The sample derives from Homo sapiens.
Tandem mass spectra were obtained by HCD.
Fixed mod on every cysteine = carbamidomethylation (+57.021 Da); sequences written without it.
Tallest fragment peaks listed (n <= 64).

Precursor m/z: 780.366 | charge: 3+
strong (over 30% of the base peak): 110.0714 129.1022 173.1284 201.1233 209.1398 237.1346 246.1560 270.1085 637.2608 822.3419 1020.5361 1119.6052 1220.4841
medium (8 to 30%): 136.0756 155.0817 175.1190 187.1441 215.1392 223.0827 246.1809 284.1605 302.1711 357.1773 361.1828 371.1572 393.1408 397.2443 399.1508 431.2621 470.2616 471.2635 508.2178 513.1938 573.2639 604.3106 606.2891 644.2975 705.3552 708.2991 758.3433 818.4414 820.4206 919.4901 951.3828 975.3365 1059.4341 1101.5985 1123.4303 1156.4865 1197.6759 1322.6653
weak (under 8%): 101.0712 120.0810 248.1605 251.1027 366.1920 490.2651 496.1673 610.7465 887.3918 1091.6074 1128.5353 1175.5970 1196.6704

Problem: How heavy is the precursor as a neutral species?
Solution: Computed: 2338.076 Da. Method: (m/z − 1.00728) × 3.

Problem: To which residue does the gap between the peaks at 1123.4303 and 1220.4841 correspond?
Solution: A gap of 97.0538 fits proline (P), residue mass 97.0528.

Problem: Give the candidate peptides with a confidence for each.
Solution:
  SLTLTNKFDVPGDENAEM(ox)DAR (99%)

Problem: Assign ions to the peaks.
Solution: y1 = 175.12, y2 = 246.16, y3 = 361.18, y4 = 508.22, y5 = 637.26, y6 = 708.30, y7 = 822.34, y8 = 951.38, y10 = 1123.43, y11 = 1220.48, y11++ = 610.75, b2 = 201.12, b3 = 302.17, b9 = 1020.54, b10 = 1119.61, y5-CH4SO = 573.26, y6-CH4SO = 644.30, y7-CH4SO = 758.34, y10-CH4SO = 1059.43, y11-CH4SO = 1156.49, b3-H2O = 284.16, b4-H2O = 397.24, b10-H2O = 1101.60, a2 = 173.13, a10 = 1091.61, internal PG = 155.08, internal LT-CO = 187.14, internal LT = 215.14, internal PGD = 270.11, internal PGDE = 399.15, internal KFDV = 490.27, internal PGDEN = 513.19, imm F = 120.08

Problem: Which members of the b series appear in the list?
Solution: b2, b3, b9 and b10.

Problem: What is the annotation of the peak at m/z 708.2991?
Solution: m/z 708.2991 is labelled y6, which refers to the last 6 residues (AEMDAR), charge 1+.